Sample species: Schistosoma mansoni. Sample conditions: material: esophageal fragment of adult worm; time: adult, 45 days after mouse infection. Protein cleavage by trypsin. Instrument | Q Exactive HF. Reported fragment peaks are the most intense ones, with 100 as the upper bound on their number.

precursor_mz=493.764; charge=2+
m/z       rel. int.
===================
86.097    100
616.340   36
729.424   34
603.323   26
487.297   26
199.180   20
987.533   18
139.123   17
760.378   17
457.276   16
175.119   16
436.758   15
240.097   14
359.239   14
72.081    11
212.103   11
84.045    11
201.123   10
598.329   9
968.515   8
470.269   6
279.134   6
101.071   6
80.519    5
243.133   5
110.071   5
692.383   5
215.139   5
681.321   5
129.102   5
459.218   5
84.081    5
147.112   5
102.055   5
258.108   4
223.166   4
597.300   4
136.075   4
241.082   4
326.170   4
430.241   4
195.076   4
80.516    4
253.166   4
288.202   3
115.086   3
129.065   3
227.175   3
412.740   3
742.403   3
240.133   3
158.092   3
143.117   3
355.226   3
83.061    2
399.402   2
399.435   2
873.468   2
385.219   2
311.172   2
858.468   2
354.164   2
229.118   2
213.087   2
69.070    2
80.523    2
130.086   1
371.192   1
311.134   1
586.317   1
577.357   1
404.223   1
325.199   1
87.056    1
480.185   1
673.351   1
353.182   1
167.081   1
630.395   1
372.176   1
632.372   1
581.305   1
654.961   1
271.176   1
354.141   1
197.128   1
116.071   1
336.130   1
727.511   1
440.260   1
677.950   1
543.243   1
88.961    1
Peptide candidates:
- QEIEQAIR, almost certain
PTMs: none
Theoretical neutral mass: 985.5193 Da
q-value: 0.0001
Measured neutral mass: 985.513 Da
Assignments: {"175.119": "y_1", "288.202": "y_2", "359.239": "y_3", "487.297": "y_4", "616.340": "y_5", "729.424": "y_6", "858.468": "y_7", "258.108": "b_2", "371.192": "b_3", "158.092": "y_1-NH3", "271.176": "y_2-NH3", "470.269": "y_4-NH3", "598.329": "y_5-H2O", "240.097": "b_2-H2O", "241.082": "b_2-NH3", "353.182": "b_3-H2O", "354.164": "b_3-NH3", "681.321": "b_6-H2O", "101.071": "a_1", "215.139": "int EI-CO", "243.133": "int EI", "372.176": "int EIE", "84.045": "immonium E-H2O", "86.097": "immonium L/I", "102.055": "immonium E"}